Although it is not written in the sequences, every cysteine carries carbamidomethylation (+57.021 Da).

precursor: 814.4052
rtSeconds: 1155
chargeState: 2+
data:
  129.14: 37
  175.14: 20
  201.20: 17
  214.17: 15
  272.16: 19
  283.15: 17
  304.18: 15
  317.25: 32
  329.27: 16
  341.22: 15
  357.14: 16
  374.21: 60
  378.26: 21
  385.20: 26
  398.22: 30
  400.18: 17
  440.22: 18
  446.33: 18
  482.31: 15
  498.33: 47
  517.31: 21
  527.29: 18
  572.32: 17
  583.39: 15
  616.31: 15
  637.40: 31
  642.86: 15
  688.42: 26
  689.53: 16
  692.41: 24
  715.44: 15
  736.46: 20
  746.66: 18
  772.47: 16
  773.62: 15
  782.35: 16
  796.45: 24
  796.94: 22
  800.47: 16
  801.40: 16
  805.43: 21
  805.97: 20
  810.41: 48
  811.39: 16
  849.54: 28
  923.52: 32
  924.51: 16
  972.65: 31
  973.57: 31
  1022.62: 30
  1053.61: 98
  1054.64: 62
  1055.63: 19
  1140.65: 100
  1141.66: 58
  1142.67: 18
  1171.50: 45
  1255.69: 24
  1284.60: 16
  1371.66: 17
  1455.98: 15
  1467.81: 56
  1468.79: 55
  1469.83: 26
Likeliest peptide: EDKNEYLVTNQFK [high]
Modified residues: none
Calculated monoisotopic mass: 1626.7890 Da
Share of listed intensity explained: 16%
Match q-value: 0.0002
Protein match: type I site-specific deoxyribonuclease (Nmar_0608, A9A375)
Organism: Nitrosopumilus maritimus
Neutral mass: 1626.796 Da
Order taken from the database: E1-D2, T9-K13
Identified fragments: y1-H2O (129.14), b5 (616.31), y5 (637.40), y11^2 (692.41), y6 (736.46), precursor-H2O^2 (805.43), y7 (849.54), y9 (1141.66), y9 iso1 (1142.67), y10 (1255.69)

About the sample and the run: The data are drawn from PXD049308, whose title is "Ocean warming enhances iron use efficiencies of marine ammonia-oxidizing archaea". Sample species: Nitrosopumilus maritimus SCM1. Recorded for this sample: strain: SCM1; material: whole cells; medium: trace metal clean medium with 1 mM ammonia. The protease used was trypsin. For these measurements the instrument was Orbitrap Fusion. Fragment masses are of low resolution, good to about 0.5 m/z.